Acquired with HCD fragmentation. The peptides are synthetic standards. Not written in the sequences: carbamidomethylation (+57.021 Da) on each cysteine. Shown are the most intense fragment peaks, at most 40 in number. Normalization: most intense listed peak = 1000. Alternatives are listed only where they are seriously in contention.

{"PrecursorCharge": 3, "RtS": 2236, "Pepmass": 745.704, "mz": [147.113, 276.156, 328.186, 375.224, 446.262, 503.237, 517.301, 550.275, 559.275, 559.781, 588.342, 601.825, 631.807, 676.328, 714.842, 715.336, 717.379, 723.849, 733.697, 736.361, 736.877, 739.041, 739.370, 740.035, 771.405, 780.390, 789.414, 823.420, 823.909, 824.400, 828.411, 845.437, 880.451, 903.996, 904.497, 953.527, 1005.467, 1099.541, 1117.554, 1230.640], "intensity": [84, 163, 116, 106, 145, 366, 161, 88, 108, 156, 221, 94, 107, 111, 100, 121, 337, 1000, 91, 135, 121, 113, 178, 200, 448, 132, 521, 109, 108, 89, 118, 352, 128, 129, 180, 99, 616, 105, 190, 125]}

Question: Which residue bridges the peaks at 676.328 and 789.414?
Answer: Delta = 113.086; match: leucine or isoleucine (L/I) (residue mass 113.084).

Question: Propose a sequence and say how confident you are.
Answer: EFGKDVLPSSGLCQEAAAVEK
Confidence: 99%

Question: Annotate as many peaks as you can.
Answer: 147.11 y1, 276.16 y2, 328.19 internal DVL, 375.22 y3, 446.26 y4, 503.24 y9²⁺, 517.30 y5, 550.28 b11-H2O²⁺, 559.28 b11²⁺, 559.78 y10²⁺, 588.34 y6, 631.81 y12²⁺, 676.33 b6, 714.84 y14-H2O²⁺, 715.34 y14-NH3²⁺, 717.38 y7, 723.85 y14²⁺, 740.04 parent-NH3³⁺, 771.41 b7-H2O, 780.39 y15²⁺, 789.41 b7, 828.41 y8-NH3, 845.44 y8, 1005.47 y9, 1099.54 b11-H2O, 1117.55 b11, 1230.64 b12

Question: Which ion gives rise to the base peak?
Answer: At m/z 723.849 the ion is y14²⁺, which denotes the last 14 residues (PSSGLCQEAAAVEK), charge 2+.

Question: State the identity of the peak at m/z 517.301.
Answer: Identity of m/z 517.301: y5 - the last 5 residues (AAVEK), charge 1+.

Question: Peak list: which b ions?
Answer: b6, b7, b11 and b12.

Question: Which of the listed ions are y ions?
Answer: y1, y2, y3, y4, y5, y6, y7, y8, y9, y10, y12, y14 and y15.